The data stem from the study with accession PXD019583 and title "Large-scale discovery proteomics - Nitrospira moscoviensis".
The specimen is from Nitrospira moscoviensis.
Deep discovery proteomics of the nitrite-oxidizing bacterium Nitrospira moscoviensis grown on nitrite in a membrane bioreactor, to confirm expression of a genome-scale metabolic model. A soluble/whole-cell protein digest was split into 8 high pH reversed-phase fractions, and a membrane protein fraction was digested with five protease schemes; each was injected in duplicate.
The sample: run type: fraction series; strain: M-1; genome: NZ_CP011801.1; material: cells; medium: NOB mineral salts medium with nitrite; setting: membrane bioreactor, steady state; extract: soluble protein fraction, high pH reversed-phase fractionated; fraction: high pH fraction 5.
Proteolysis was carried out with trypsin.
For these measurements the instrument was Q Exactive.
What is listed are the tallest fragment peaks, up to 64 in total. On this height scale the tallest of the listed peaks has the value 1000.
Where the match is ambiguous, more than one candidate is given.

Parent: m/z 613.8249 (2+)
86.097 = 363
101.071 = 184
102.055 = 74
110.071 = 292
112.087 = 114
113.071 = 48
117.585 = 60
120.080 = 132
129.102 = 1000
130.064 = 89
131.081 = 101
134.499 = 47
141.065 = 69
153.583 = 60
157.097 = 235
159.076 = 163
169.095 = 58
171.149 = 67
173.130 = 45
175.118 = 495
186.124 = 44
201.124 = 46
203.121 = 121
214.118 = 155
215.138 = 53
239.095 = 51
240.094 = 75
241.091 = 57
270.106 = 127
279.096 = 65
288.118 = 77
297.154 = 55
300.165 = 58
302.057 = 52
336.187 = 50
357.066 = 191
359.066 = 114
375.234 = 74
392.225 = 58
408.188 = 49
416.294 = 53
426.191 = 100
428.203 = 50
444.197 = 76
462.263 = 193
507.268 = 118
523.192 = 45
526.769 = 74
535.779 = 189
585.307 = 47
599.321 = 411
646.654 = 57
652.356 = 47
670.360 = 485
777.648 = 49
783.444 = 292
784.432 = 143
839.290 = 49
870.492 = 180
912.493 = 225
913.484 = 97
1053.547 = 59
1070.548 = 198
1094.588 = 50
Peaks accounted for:
y1	175.118
y3	375.234
y4	462.263
y5	599.321
y6	670.360
y7	783.444
y7²⁺	392.225
y8	912.493
y9²⁺	507.268
y10	1070.548
y10²⁺	535.779
y11²⁺	585.307
b2	157.097
b3	214.118
b11²⁺	526.769
y6-H2O	652.356
b4-H2O	297.154
b5-H2O	426.191
a2	129.102
a3	186.124
internal-GT-CO	131.081
internal-GT-H2O	141.065
internal-GT	159.076
internal-SI	201.124
internal-GTE-H2O	270.106
internal-GTE	288.118
immonium L/I	86.097
immonium E	102.055
immonium H	110.071
immonium R-NH3	112.087
Best match: GVGTELAHSSIR, probability 0.99
Molecular formula: C51H87N17O18 | Precursor mass error: -5.1 ppm | Explained intensity: 69% | Bond coverage: 10 of 11 | Source protein: Cysteine desulfurase IscS (iscS, A0A0K2GIC1) | Observed mass: 1225.635 Da